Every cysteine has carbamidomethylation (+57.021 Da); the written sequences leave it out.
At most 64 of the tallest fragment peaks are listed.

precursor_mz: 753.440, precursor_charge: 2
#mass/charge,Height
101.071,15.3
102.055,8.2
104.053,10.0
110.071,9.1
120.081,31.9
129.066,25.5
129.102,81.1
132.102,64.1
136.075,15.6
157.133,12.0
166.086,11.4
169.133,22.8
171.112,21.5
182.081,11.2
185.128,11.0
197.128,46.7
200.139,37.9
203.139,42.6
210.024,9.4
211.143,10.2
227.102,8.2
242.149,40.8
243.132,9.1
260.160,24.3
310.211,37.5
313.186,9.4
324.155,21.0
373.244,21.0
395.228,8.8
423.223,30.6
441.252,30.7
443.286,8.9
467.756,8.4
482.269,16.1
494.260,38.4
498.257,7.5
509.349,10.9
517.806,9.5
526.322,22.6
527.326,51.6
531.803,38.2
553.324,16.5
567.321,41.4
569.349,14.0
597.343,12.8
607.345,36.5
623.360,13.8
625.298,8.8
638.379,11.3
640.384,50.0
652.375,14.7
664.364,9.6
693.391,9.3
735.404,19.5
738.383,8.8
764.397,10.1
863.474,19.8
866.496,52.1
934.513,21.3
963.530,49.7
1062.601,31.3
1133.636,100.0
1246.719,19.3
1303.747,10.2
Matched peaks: 132.102 is y(1) +L, 203.139 is y(2) +A, 260.160 is y(3) +G, 373.244 is y(4) +I, 866.496 is y(9), 200.139 is b(2) +AK, 640.384 is b(6), 963.530 is b(9) +PPE, 482.269 is b(9)(2+), 1062.601 is b(10) +V, 531.803 is b(10)(2+), 1133.636 is b(11) +A, 567.321 is b(11)(2+), 1246.719 is b(12) +I, 1303.747 is b(13) +G, 652.375 is b(13)(2+), 185.128 is y(2)-H2O, 242.149 is y(3)-H2O, 623.360 is b(6)-NH3, 101.071 is internal GA-CO, 129.066 is internal GA, 169.133 is internal PV-CO, 171.112 is internal VA, 197.128 is internal PV, 227.102 is internal PE, 310.211 is internal PVI, 313.186 is internal AIGA, 324.155 is internal PPE, 423.223 is internal PPEV, 441.252 is internal PVIM, 494.260 is internal PPEVA, 607.345 is internal PPEVAI, 102.055 is Imm-E, 104.053 is Imm-M
Leading candidate: AKPVIMPPEVAIGAL
Posterior probability: 99%
Calculated monoisotopic mass: 1504.8687 Da; Intensity explained: 68%; Bonds covered: 8 of 14; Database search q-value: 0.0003; Neutral mass: 1504.865 Da

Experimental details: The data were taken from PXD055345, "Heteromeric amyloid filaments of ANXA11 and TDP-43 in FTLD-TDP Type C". Species of origin: Homo sapiens. Digestion protease: chymotrypsin. Note that the data were acquired on Q Exactive Plus with HCD fragmentation.